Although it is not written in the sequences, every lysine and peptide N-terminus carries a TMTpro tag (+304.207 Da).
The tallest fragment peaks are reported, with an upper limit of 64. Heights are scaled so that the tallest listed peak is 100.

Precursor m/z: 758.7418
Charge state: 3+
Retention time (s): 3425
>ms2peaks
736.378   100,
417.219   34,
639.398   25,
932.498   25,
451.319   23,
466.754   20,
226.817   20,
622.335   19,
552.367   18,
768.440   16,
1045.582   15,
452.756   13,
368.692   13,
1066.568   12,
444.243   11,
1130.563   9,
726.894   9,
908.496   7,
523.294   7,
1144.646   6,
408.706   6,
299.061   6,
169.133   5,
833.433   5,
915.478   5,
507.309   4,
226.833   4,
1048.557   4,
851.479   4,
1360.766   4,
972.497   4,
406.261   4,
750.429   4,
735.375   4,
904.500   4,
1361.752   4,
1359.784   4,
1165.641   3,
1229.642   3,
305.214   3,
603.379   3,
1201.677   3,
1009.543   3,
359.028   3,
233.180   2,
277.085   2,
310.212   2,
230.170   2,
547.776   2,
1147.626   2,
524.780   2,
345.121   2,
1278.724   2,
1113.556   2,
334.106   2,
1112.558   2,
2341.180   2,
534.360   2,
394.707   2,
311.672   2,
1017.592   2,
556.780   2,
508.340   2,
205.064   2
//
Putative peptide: TTDNPVLVGTGM[Oxidation]ESTK
Posterior probability: 0.99
Next best: none close
Calculated monoisotopic mass: 2273.2070 Da
Error: -1.5 ppm
Bonds covered: 15 of 15
Organism: Bdellovibrio bacteriovorus
Residues the ladder does not order: none
Ions assigned:
m/z 451.319: y1
m/z 552.367: y2
m/z 639.398: y3
m/z 768.440: y4
m/z 915.478: y5
m/z 972.497: y6
m/z 1130.563: y8
m/z 1229.642: y9
m/z 406.261: b1
m/z 507.309: b2
m/z 622.335: b3
m/z 736.378: b4
m/z 833.433: b5
m/z 932.498: b6
m/z 1045.582: b7
m/z 1144.646: b8
m/z 1201.677: b9
m/z 534.360: y2-H2O
m/z 750.429: y4-H2O
m/z 851.479: y5-CH4SO
m/z 908.496: y6-CH4SO
m/z 1009.543: y7-CH4SO
m/z 1066.568: y8-CH4SO
m/z 1112.558: y8-H2O
m/z 556.780: y8-H2O²⁺
m/z 1165.641: y9-CH4SO
m/z 1278.724: y10-CH4SO
m/z 904.500: a6
m/z 1017.592: a7
m/z 205.064: internal GM[Oxidation]
m/z 277.085: internal M[Oxidation]E
m/z 310.212: internal PVL
m/z 334.106: internal GM[Oxidation]E
m/z 305.214: intact tag
m/z 1113.556: y8-H2O+i

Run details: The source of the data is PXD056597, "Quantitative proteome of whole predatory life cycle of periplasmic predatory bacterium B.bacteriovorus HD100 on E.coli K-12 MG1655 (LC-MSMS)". Organism(s): Bdellovibrio bacteriovorus HD100. Experimental condition: strain: HD100 and K-12 MG1655; material: cell pellet; genotype: wild type; medium: Ca/HEPES buffer. The protein sample was treated with trypsin for digestion. The peptides were measured on Orbitrap Fusion Lumos.